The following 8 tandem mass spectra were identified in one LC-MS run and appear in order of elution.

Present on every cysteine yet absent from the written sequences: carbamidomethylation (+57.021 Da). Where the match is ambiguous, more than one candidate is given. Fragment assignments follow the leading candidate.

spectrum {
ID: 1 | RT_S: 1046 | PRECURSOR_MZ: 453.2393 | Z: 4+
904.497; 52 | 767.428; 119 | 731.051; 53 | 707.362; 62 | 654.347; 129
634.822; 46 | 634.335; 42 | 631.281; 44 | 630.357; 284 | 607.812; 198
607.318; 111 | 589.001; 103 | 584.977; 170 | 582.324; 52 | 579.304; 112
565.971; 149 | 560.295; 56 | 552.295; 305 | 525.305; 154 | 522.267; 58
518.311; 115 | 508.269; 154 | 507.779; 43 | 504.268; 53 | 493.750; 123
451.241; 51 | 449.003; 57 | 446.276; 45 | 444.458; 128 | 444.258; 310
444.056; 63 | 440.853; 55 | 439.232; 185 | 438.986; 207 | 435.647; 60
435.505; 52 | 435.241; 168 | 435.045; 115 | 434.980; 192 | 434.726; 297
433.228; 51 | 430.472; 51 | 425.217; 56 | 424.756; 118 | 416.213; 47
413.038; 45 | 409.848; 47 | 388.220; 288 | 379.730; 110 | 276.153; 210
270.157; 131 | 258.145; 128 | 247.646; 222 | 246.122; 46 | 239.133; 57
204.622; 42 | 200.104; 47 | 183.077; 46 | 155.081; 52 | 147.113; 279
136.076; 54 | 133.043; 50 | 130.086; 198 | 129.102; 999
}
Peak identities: y1 +K = 147.113 | y4 +SYK = 525.305 | y5 +E = 654.347 | y6 +L = 767.428 | y7 +H = 904.497 | y9^2 +AQ = 552.295 | b3 +HK(+114.04)Q = 508.269 | b4 +A = 579.304 | b5 +Q = 707.362 | b8^2 +AQH = 522.267 | y1-H2O = 129.102 | y1-NH3 = 130.086 | y8-H2O^2 = 507.779 | y10-H2O^2 = 607.318 | y10-NH3^2 = 607.812 | b3-NH3^2 = 246.122 | b10-NH3^2 = 634.822 | Imm-Y = 136.076
Top candidate: HK(+114.04)QAQAQHLESYKK
Posterior probability: 99%
Error: -0.0 ppm
Intensity explained: 38%
Precursor neutral mass: 1808.928 Da
Order not shown by the fragments: H1-Q3, A6-Q7, S11-K13

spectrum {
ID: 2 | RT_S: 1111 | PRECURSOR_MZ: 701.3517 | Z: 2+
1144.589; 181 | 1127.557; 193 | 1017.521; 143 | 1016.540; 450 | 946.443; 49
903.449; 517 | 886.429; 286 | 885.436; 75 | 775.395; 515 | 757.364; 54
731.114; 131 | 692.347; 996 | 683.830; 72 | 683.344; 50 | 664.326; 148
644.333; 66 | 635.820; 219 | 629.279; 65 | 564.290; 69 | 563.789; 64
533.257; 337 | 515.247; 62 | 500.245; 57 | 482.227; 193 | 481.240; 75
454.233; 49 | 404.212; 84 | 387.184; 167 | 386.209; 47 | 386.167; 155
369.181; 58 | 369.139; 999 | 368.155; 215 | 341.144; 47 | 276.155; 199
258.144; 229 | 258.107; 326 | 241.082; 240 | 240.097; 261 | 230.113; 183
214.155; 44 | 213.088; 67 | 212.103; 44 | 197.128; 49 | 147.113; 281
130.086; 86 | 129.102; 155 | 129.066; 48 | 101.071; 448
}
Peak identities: y1 +K = 147.113 | y2 +E = 276.155 | y3 +Q = 404.212 | y4 +E = 533.257 | y5 +K(+114.04) = 775.395 | y6 +Q = 903.449 | y7 +L = 1016.540 | y8 +Q = 1144.589 | b2 +QE = 258.107 | b3 +Q = 386.167 | b8^2 = 563.789 | y1-H2O = 129.102 | y1-NH3 = 130.086 | y2-H2O = 258.144 | y3-H2O = 386.209 | y3-NH3 = 387.184 | y4-H2O = 515.247 | y6-H2O = 885.436 | y6-NH3 = 886.429 | y8-NH3 = 1127.557 | y8-NH3^2 = 564.290 | b2-H2O = 240.097 | b2-NH3 = 241.082 | b3-H2O = 368.155 | b3-NH3 = 369.139 | b4-H2O = 481.240 | b4-NH3 = 482.227 | a1 = 101.071 | a2 = 230.113 | p-H2O^2 = 692.347 | QK(+114.04)E internal = 500.245
Top candidate: QEQLQK(+114.04)EQEK
Posterior probability: 99%
Error: -0.5 ppm
Intensity explained: 85%
Precursor neutral mass: 1400.689 Da
Order not shown by the fragments: Q1-E2

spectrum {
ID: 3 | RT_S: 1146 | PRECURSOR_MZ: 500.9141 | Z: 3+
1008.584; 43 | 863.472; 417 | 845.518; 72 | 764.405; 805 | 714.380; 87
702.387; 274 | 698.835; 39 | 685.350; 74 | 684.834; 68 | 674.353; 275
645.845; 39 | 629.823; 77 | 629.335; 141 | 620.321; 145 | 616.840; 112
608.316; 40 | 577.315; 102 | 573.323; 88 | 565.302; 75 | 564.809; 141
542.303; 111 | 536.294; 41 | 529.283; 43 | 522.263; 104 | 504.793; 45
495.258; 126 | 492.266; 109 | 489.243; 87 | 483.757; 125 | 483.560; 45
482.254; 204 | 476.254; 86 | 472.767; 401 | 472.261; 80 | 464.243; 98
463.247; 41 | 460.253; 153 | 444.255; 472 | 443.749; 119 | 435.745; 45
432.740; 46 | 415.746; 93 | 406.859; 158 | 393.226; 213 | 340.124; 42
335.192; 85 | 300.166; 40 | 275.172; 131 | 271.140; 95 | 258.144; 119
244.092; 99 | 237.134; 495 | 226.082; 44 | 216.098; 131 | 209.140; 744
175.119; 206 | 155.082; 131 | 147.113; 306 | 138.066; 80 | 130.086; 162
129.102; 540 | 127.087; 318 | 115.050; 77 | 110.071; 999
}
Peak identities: y1 +K = 147.113 | y3 +TS = 335.192 | y4 +E = 464.243 | y5 +L = 577.315 | y6 +H = 714.380 | y8^2 +TK(+114.04) = 529.283 | y9^2 +A = 564.809 | y10^2 +E = 629.335 | b2 +NE = 244.092 | y1-H2O = 129.102 | y1-NH3 = 130.086 | y10-H2O^2 = 620.321 | y11-H2O^2 = 684.834 | b2-H2O = 226.082 | a2 = 216.098 | Imm-H = 110.071
Top candidate: NEEATK(+114.04)HLETSK
Posterior probability: 99%
Error: -0.8 ppm
Intensity explained: 29%
Precursor neutral mass: 1499.720 Da
Order not shown by the fragments: N1-E2, T5-K6, T10-S11

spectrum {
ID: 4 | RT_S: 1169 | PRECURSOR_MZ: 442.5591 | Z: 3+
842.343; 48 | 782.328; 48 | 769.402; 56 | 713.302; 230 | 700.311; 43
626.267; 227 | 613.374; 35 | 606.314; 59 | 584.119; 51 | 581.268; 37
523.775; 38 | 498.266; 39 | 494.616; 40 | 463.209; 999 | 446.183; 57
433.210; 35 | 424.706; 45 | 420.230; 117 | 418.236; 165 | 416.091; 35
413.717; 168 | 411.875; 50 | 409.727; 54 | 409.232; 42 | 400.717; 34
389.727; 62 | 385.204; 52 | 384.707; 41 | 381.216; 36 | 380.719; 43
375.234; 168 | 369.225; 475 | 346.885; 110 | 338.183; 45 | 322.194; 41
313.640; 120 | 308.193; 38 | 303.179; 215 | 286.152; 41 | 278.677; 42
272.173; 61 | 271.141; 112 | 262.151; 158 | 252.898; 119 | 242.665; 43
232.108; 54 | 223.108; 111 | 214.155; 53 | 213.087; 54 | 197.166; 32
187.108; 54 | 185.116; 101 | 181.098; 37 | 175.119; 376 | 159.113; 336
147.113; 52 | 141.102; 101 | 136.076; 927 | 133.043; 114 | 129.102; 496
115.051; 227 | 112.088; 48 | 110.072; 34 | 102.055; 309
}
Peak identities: y1 +R = 175.119 | y2 +Q = 303.179 | y3 +C = 463.209 | y3^2 = 232.108 | y4 +Y = 626.267 | y4^2 = 313.640 | y5 +S = 713.302 | y6 +E = 842.343 | b3^2 +KLK(+114.04) = 242.665 | b4 +E = 613.374 | y2-NH3 = 286.152 | y3-NH3 = 446.183 | Imm-E = 102.055 | Imm-R-NH3 = 112.088 | Imm-C(cam) = 133.043 | Imm-Y = 136.076
Top candidate: KLK(+114.04)ESYCQR
Posterior probability: 95%
Error: -0.2 ppm
Intensity explained: 46%
Precursor neutral mass: 1324.655 Da
Order not shown by the fragments: K1-K3

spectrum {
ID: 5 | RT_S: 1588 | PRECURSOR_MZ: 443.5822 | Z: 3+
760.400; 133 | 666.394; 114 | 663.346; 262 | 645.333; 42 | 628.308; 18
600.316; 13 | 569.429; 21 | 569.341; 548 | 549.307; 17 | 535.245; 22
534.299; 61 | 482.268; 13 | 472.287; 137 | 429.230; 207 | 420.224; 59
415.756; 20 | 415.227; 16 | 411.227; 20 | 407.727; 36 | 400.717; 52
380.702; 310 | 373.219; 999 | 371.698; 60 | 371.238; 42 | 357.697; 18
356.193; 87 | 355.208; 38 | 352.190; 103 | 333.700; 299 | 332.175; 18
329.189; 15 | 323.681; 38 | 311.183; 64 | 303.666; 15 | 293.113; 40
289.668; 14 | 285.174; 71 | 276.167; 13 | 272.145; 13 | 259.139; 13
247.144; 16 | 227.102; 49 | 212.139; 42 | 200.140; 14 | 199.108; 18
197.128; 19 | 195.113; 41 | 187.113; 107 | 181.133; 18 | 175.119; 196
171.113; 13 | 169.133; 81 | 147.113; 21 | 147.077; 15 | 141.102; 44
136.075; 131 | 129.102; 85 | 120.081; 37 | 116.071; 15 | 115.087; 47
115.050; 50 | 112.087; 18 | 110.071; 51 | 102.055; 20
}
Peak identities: y1 +R = 175.119 | y2 +T = 276.167 | y3 +P = 373.219 | y3^2 = 187.113 | y4 +V = 472.287 | y5 +P = 569.341 | y5^2 = 285.174 | y6 +P = 666.394 | y6^2 = 333.700 | b2 +KK(+114.04) = 371.238 | b3 +Y = 534.299 | b4 +E = 663.346 | b4^2 = 332.175 | b5 +P = 760.400 | b5^2 = 380.702 | b6^2 +P = 429.230 | y2-NH3 = 259.139 | y3-H2O = 355.208 | y3-NH3 = 356.193 | b4-H2O = 645.333 | b5-H2O^2 = 371.698 | b6-H2O^2 = 420.224 | PV-CO internal = 169.133 | PT-CO internal = 171.113 | PP internal = 195.113 | PV internal = 197.128 | PT internal = 199.108 | EP internal = 227.102 | YE internal = 293.113 | Imm-E = 102.055 | Imm-R-NH3 = 112.087 | Imm-Y = 136.075
Top candidate: KK(+114.04)YEPPVPTR
Posterior probability: 85%
Runners-up: K(+114.04)KYEPPVPTR (10%)
Error: -0.0 ppm
Intensity explained: 81%
Precursor neutral mass: 1327.725 Da
Order not shown by the fragments: K1-K2

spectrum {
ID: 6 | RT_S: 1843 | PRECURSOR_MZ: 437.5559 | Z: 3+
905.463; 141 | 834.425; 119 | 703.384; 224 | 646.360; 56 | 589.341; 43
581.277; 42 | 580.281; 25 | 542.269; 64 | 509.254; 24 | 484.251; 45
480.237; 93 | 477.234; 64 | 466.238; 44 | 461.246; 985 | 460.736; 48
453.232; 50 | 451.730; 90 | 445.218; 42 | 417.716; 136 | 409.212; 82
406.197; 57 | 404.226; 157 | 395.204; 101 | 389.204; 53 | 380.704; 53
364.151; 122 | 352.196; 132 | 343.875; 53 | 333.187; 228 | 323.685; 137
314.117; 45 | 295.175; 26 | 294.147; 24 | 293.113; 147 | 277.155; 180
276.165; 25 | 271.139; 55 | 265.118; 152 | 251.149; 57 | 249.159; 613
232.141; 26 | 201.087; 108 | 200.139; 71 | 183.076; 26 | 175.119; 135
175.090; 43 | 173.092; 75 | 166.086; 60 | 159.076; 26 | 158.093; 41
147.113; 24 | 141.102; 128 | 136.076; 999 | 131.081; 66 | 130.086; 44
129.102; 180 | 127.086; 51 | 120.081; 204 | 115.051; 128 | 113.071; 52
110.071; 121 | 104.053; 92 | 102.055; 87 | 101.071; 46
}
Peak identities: y1 +R = 175.119 | y2 +T = 276.165 | y3 +G = 333.187 | y4 +A = 404.226 | y5 +G = 461.246 | y6 +K(+114.04) = 703.384 | y6^2 = 352.196 | y7 +M = 834.425 | y7^2 = 417.716 | y8 +A = 905.463 | y8^2 = 453.232 | b2 +LY = 277.155 | b3 +E = 406.197 | b4 +A = 477.234 | y1-NH3 = 158.093 | b7-H2O^2 = 445.218 | a2 = 249.159 | GT-CO internal = 131.081 | GT internal = 159.076 | EA-CO internal = 173.092 | EA-H2O internal = 183.076 | EA internal = 201.087 | YE-CO internal = 265.118 | YE internal = 293.113 | YEA internal = 364.151 | Imm-E = 102.055 | Imm-M = 104.053 | Imm-Y = 136.076
Top candidate: LYEAMK(+114.04)GAGTR
Posterior probability: 99%
Error: +0.8 ppm
Intensity explained: 68%
Precursor neutral mass: 1309.646 Da
Order not shown by the fragments: L1-Y2

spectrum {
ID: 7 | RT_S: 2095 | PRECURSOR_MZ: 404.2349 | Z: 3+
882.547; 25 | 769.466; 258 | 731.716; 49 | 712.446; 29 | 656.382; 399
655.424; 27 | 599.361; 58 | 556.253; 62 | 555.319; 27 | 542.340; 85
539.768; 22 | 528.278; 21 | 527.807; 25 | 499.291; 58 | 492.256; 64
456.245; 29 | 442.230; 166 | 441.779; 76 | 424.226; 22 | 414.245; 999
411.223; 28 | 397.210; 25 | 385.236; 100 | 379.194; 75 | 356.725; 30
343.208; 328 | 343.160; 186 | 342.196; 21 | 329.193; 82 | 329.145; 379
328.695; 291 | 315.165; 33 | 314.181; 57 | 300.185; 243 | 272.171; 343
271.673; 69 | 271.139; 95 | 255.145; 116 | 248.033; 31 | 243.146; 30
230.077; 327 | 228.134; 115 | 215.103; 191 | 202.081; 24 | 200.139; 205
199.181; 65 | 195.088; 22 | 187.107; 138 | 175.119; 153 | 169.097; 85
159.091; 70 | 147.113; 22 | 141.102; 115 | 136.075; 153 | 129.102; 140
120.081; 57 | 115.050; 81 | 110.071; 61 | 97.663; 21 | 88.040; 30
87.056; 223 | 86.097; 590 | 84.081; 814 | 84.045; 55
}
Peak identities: y1 +R = 175.119 | y2 +P = 272.171 | y3 +A = 343.208 | y4 +A = 414.245 | y5 +K(+114.04) = 656.382 | y5^2 = 328.695 | y6 +I = 769.466 | y6^2 = 385.236 | y7 +I = 882.547 | y7^2 = 441.779 | b2 +VD = 215.103 | b3 +N = 329.145 | b4 +I = 442.230 | b5 +I = 555.319 | y2-NH3 = 255.145 | a2 = 187.107 | AP-CO internal = 141.102 | AP internal = 169.097 | NI-CO internal = 200.139 | DN-CO internal = 202.081 | NI internal = 228.134 | DN internal = 230.077 | K(+114.04)A internal = 314.181 | DNI internal = 343.160 | DNII internal = 456.245 | Imm-L/I = 86.097 | Imm-N = 87.056 | Imm-D = 88.040
Top candidate: VDNIIK(+114.04)AAPR
Posterior probability: 99%
Error: -0.1 ppm
Intensity explained: 68%
Precursor neutral mass: 1209.683 Da
Order not shown by the fragments: V1-D2

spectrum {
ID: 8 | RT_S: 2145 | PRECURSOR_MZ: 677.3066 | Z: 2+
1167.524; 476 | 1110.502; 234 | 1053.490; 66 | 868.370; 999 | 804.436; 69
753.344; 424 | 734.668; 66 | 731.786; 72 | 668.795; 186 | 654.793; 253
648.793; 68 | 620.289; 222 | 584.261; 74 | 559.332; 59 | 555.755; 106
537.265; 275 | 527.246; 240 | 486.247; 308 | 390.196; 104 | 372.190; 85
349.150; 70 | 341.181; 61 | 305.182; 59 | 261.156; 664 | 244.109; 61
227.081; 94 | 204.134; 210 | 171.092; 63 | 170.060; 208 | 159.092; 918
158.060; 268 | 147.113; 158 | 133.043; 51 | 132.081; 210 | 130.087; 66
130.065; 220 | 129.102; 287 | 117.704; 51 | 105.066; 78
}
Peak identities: y1 +K = 147.113 | y2 +G = 204.134 | y3 +G = 261.156 | y4 +E = 390.196 | y5 +F = 537.265 | y7 +SE = 753.344 | y8 +D = 868.370 | y9 +K(+114.04) = 1110.502 | y9^2 = 555.755 | y10 +G = 1167.524 | y10^2 = 584.261 | b2 +WG = 244.109 | b3 +K(+114.04) = 486.247 | y1-H2O = 129.102 | y1-NH3 = 130.087 | y4-H2O = 372.190 | p-NH3^2 = 668.795 | Imm-W = 159.092
Top candidate: WGK(+114.04)DSEFEGGK
Posterior probability: 99%
Error: -0.8 ppm
Intensity explained: 69%
Precursor neutral mass: 1352.599 Da
Order not shown by the fragments: S5-E6

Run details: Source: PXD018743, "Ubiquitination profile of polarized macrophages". The specimen is from Mus musculus. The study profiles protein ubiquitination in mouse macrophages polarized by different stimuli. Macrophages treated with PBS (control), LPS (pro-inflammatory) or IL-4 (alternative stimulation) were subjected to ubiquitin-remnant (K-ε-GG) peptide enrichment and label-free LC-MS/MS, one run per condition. Sample details: material: macrophages; treatment: vehicle (PBS); extract: K-ε-GG ubiquitin remnant peptide enrichment. Digestion enzyme: trypsin. For these measurements the instrument was Q Exactive and fragmentation was done by HCD.